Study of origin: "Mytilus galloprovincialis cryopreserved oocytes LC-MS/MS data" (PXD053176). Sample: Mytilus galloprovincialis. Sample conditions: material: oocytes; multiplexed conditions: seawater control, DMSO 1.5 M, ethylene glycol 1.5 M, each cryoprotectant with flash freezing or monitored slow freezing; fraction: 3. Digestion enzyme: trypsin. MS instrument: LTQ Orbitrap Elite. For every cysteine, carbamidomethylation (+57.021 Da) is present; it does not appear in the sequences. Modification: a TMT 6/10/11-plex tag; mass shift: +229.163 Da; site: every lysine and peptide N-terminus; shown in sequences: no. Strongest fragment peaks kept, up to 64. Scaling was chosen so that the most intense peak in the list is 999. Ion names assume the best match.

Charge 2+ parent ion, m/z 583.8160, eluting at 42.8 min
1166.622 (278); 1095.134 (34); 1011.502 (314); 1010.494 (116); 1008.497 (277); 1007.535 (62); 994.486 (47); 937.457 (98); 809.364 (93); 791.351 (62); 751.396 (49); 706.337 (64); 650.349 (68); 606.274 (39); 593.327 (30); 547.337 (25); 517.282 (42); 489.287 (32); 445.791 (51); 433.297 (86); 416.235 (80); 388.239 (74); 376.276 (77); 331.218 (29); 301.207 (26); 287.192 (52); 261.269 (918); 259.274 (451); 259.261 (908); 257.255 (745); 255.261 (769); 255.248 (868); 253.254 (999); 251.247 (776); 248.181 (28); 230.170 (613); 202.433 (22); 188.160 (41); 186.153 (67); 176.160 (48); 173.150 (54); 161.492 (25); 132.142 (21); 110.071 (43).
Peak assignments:
376.28,y1+
433.30,y2+
593.33,y3+
650.35,y4+
751.40,y5+
287.19,b1+
416.24,b2+
517.28,b3+
791.35,b6+
388.24,a2+
489.29,a3+
1166.62,parent+
230.17,whole tag
Candidate peptides:
1. GETGCGK (confidence 90%)
Modifications: only the fixed ones | Elemental formula: C42[13C]8H85N11[15N]2O16S | Cleavages seen: 6 of 6 | Residues the ladder does not order: none